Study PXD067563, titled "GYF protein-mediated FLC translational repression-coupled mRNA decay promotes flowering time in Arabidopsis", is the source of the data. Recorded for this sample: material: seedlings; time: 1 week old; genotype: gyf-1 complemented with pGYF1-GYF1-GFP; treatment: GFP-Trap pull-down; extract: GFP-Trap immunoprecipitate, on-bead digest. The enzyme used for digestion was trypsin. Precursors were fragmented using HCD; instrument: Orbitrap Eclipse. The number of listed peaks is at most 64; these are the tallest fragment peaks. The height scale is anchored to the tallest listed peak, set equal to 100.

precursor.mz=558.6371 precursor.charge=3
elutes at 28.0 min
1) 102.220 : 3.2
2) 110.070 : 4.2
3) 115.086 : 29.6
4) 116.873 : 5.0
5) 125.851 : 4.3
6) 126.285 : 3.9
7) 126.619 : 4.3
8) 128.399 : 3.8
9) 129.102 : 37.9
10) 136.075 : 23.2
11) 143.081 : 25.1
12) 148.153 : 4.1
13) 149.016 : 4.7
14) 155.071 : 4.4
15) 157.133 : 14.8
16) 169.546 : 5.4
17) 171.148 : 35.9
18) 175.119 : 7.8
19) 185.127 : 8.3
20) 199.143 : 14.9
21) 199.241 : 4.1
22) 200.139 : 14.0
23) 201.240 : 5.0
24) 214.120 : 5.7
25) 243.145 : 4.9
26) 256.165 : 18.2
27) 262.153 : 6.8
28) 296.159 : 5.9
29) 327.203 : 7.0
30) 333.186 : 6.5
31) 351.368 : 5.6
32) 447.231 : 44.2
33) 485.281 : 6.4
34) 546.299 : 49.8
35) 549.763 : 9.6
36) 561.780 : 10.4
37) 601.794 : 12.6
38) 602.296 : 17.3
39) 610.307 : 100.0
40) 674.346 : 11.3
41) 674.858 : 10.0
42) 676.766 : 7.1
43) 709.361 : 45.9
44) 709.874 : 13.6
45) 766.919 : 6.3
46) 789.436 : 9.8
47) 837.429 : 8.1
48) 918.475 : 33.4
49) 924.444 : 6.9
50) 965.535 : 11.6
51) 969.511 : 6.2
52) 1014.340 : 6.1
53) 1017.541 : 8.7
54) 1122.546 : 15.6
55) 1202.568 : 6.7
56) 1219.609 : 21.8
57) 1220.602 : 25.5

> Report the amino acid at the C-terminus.
R (arginine).

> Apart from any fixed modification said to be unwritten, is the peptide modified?
Nope.

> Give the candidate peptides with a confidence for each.
AALAKPPTSQYVNASR [0.99]

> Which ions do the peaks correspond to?
175.119 y1
262.153 y2
333.186 y3
447.231 y4
546.299 y5
709.361 y6
837.429 y7
924.444 y8
1122.546 y10
561.780 y10++
1219.609 y11
610.307 y11++
674.346 y12++
709.874 y13++
143.081 b2
256.165 b3
327.203 b4
965.535 b10
1202.568 y11-NH3
601.794 y11-NH3++
115.086 a2
157.133 int AL-CO
185.127 int AL
200.139 int AK
214.120 int VN
296.159 int PPT
136.075 immonium Y
602.296 y11-NH3++ isotope
1220.602 y11 isotope